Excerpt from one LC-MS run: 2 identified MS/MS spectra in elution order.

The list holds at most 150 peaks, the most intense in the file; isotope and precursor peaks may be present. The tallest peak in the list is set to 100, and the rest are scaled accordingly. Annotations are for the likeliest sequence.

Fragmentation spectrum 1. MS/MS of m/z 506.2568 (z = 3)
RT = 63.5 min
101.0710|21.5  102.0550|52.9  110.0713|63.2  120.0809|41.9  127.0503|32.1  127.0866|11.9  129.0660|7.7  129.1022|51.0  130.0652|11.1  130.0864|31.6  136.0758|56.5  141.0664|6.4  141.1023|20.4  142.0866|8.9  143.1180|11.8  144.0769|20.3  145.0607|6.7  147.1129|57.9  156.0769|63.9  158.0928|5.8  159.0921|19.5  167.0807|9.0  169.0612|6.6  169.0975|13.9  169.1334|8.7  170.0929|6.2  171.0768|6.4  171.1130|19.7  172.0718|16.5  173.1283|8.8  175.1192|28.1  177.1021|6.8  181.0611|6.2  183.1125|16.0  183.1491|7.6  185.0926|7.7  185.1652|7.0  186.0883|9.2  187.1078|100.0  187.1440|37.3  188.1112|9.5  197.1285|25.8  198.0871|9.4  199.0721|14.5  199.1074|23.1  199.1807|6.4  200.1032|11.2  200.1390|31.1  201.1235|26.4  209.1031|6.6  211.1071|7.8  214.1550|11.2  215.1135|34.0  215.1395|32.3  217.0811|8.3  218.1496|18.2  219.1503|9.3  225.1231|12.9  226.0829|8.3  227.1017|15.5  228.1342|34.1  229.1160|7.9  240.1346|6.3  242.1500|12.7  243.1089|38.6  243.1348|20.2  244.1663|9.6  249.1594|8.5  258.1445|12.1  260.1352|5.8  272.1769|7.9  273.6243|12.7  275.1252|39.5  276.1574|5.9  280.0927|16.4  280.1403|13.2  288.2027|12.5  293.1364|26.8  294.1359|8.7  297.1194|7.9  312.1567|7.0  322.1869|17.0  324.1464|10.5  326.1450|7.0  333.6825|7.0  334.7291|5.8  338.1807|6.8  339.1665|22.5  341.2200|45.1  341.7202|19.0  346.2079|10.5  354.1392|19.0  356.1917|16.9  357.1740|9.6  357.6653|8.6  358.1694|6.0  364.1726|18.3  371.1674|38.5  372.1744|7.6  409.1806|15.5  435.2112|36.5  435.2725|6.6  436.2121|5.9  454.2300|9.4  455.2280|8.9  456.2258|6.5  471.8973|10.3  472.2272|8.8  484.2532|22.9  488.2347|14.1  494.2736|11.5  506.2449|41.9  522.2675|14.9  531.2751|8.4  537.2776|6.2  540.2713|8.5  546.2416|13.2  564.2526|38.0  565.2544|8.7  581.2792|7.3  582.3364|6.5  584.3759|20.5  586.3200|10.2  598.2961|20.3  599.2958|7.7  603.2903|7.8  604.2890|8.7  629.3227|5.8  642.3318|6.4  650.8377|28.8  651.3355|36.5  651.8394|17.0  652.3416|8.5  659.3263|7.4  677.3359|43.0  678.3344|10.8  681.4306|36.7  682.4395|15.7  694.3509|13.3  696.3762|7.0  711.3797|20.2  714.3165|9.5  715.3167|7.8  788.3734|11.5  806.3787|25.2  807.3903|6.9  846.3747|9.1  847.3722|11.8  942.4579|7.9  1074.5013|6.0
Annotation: y1 156.0769; Imm-H 110.0713; Imm-E 102.0550; internal LNI 341.2200; y6 677.3359; y2-H2O 275.1252; b2 243.1089; b3 371.1674; y5 564.2526; y4 435.2112; a2 215.1135; y2 293.1364; y7 806.3787; b4 484.2532; internal NIE-H2O 339.1665; Imm-Q 101.0710; a1 144.0769; b5 598.2961; b6 711.3797; b3-NH3 354.1392; y3 364.1726; internal QLN 356.1917; b1 172.0718; internal EAAH 409.1806; b6-NH3 694.3509; y5-H2O 546.2416; internal AAH 280.1403; y5-H2O^2+ 273.6243; y7-H2O 788.3734; y6 M+1 678.3344; internal NIE 357.1740; y5 M+1 565.2544; b2-NH3 226.0829; b5 M+1 599.2958; internal ELE 372.1744; y6-H2O 659.3263; y4 M+1 436.2121
Candidates:
* (+57.02)-NAQLNIELEAAHH - fairly confident, 85%
* anything else - doubtful, 15%
Modified residues: carbamidomethylation on the N-terminus; Calculated monoisotopic mass: 1515.7430 Da; Protein: Nicotinamide phosphoribosyltransferase (NAMPT, P43490); Observed mass: 1515.749 Da

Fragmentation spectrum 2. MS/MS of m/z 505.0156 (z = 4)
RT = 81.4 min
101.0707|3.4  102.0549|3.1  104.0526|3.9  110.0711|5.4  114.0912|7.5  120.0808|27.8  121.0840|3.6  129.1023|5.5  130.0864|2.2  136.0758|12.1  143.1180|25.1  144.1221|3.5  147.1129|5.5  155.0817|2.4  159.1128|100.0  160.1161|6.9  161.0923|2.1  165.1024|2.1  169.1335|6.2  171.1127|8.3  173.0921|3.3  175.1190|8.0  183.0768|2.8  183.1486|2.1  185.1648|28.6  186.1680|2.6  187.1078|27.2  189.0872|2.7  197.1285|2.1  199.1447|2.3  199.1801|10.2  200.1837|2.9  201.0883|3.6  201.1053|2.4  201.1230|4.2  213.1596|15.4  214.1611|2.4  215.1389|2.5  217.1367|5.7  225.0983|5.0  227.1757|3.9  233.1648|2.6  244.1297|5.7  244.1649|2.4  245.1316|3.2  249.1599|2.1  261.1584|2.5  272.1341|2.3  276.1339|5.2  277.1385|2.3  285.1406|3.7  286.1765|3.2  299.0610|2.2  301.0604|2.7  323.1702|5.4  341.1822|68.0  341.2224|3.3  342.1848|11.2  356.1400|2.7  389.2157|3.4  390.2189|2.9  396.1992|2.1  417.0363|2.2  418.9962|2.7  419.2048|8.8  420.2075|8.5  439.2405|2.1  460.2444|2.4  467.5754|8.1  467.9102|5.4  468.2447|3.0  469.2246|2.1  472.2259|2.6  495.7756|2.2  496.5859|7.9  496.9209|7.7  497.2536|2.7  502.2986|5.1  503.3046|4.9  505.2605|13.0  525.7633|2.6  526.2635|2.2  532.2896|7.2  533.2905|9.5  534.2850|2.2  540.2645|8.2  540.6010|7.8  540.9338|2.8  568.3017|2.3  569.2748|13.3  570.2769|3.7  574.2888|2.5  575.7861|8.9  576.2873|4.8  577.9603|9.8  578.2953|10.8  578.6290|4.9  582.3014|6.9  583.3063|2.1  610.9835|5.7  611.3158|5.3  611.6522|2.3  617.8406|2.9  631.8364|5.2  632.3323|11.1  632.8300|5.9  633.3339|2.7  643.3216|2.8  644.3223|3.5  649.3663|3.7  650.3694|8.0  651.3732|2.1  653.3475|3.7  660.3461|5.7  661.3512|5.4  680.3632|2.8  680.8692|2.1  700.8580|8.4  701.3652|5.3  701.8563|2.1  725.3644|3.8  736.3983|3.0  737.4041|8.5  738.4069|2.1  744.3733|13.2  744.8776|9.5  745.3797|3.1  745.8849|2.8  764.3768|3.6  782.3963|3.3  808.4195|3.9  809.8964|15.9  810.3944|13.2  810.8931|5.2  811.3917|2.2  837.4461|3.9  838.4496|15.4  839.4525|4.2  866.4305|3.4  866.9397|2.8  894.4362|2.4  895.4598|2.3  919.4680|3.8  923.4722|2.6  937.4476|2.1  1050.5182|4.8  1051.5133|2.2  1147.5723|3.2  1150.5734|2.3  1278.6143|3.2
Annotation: a2 159.1128; y3 341.1822; internal VL-CO 185.1648; b2 187.1078; internal LG-CO 143.1180; y15^2+ 809.8964; internal VL 213.1596; y5 569.2748; y14^2+ 744.3733; y15^2+ M+1 810.3944; y3 M+1 342.1848; y12^2+ 632.3323; y16^3+ M+1 578.2953; y16^3+ 577.9603; y14^2+ M+1 744.8776; y11^2+ 575.7861; y13^2+ 700.8580; internal LG 171.1127; y15^3+ 540.2645; y13^3+ 467.5754; y14^3+ 496.5859; y15^3+ M+1 540.6010; y14^3+ M+1 496.9209; b10-NH3^2+ 532.2896; a2 M+1 160.1161; internal VP-CO 169.1335; y12^2+ M+1 632.8300; y17^3+ 610.9835; internal LM-CO 217.1367; y2 244.1297; y1 147.1129; y1-H2O 129.1023; Imm-H 110.0711; y13^3+ M+1 467.9102; y3-H2O 323.1702; y17^3+ M+1 611.3158; y13^2+ M+1 701.3652; y5-H2O^2+ 276.1339; y15^2+ M+2 810.8931; internal SH 225.0983; y16^3+ M+2 578.6290; y11^2+ M+1 576.2873; Imm-M 104.0526; y7 725.3644; y5 M+1 570.2769; y5^2+ 285.1406; internal LG-CO M+1 144.1221; y16^2+ 866.4305; internal LM 245.1316; b3 286.1765; y14^2+ M+2 745.3797; y13^3+ M+2 468.2447; y15^3+ M+2 540.9338; y14^2+ M+3 745.8849; y16^2+ M+1 866.9397; internal MSH 356.1400; y12^2+ M+2 633.3339; y14^3+ M+2 497.2536; y4 472.2259; internal VL-CO M+1 186.1680; internal VL M+1 214.1611; internal VV 199.1447; y17^3+ M+2 611.6522; y11 1150.5734; y15^2+ M+3 811.3917; y1-NH3 130.0864; y9^2+ 469.2246; y9 937.4476; internal VP 197.1285
Candidates:
* SVVLMSHLGRPDGVPMPD(-18.01)K - fairly confident, 90%
Modified residues: dehydration on D18; Calculated monoisotopic mass: 2016.0285 Da; Observed mass: 2016.033 Da

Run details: Organisms in this study: Homo sapiens and Mus musculus. The study maps proteome and phosphoproteome remodeling in pancreatic islets of obese diabetic mice versus controls and in human islets chronically exposed to high glucose, to identify signaling nodes such as GSK3-PDX1 that control insulin secretion. Only one human islet run is present here. Sample details: material: pancreatic islets. The sample was digested using trypsin. The instrument was Q Exactive, and the fragmentation method was HCD.